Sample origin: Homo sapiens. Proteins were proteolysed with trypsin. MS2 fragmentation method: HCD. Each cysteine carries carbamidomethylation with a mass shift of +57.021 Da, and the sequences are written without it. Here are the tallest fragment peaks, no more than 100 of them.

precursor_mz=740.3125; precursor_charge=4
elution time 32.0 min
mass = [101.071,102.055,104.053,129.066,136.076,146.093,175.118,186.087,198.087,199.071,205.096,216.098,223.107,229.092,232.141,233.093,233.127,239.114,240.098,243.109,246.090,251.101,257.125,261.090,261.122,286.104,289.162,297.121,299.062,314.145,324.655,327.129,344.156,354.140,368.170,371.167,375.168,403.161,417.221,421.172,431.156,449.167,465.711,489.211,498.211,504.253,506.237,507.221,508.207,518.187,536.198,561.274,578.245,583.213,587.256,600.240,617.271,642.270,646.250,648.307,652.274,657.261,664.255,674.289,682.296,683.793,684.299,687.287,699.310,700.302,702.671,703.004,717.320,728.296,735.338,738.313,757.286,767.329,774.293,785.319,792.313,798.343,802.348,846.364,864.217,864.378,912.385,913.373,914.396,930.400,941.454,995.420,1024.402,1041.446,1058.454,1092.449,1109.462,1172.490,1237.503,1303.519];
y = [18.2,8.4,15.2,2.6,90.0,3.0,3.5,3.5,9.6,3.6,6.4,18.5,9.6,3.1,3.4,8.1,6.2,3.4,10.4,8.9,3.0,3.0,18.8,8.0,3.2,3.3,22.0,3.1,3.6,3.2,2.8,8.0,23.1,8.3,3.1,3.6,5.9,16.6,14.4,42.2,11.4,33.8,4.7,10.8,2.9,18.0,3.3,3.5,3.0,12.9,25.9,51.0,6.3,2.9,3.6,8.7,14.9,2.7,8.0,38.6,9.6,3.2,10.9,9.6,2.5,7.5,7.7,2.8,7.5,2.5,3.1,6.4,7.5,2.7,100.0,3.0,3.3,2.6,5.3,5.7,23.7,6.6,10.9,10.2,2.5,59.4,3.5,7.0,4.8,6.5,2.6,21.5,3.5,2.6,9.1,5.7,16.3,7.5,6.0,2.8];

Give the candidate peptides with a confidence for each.
[Gln->pyro-Glu]-QSSYSQQPYNNQGQQQNMESSGSQGGR
Assignment confidence: very strong

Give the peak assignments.
101.071,imm(Q)
102.055,imm(E)
104.053,imm(M)
136.076,imm(Y)
175.118,y(1)
186.087,int. QG
198.087,int. SQ-H2O
199.071,b(2)
216.098,int. SQ
223.107,int. SY-CO
229.092,int. NN
232.141,y(2)
233.093,int. SY-H2O
233.127,int. PY-CO
243.109,int. NQ
246.090,int. NM
251.101,int. SY
257.125,int. QQ
261.090,int. ME
261.122,int. PY
286.104,b(3)
289.162,y(3)
314.145,int. QGQ
324.655,y(7) 2+
344.156,int. SQQ
368.170,y(8) 2+
371.167,int. QQN
375.168,int. PYN
417.221,y(4)
421.172,a(4)
431.156,b(4)-H2O
449.167,b(4)
489.211,y(10)-H2O 2+
498.211,y(10) 2+
504.253,y(5)
507.221,int. YSQQ
508.207,a(5)
518.187,b(5)-H2O
536.198,b(5)
561.274,y(6)
617.271,int. PYNNQ
646.250,b(6)-H2O
648.307,y(7)
664.255,b(6)
674.289,y(13)-H2O 2+
717.320,y(8)-H2O
735.338,y(8)
738.313,y(14)-H2O 2+
767.329,y(15)-NH3 2+
792.313,b(7)
846.364,y(9)-H2O
864.378,y(9)
995.420,y(10)
1092.449,y(11)-NH3
1109.462,y(11)

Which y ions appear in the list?
y1, y2, y3, y4, y5, y6, y7, y8, y9, y10 and y11.

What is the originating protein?
TATA-binding protein-associated factor 2N (TAF15, Q92804), residues 75 to 101.